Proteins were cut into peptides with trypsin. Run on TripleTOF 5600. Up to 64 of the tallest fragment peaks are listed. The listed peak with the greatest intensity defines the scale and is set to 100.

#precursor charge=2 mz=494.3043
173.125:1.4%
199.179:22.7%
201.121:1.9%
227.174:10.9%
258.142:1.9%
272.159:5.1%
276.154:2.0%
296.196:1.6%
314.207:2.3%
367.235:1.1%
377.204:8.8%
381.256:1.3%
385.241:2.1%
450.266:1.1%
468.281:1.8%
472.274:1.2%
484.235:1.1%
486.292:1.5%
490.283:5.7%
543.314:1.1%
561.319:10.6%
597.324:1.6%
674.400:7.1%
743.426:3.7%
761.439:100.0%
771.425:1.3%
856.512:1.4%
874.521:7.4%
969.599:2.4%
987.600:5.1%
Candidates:
* LISLALTEK (0.99)
Elemental formula: C45H82N10O14 | Intensity explained: 93% | Backbone bonds with an ion: 7 of 8 | Stretches of unproven order: E8-K9
Fragment assignments:
- y2 +EK, 276.154
- y3 +T, 377.204
- y4 +L, 490.283
- y5 +A, 561.319
- y6 +L, 674.400
- y7 +S, 761.439
- y8 +I, 874.521
- b2 +LI, 227.174
- b3 +S, 314.207
- y2-H2O, 258.142
- y4-H2O, 472.274
- y5-H2O, 543.314
- y5-H2O++, 272.159
- y7-H2O, 743.426
- y8-H2O, 856.512
- b3-H2O, 296.196
- a2, 199.179
- prec, 987.600
- internal-IS, 201.121
- internal-ISLA, 385.241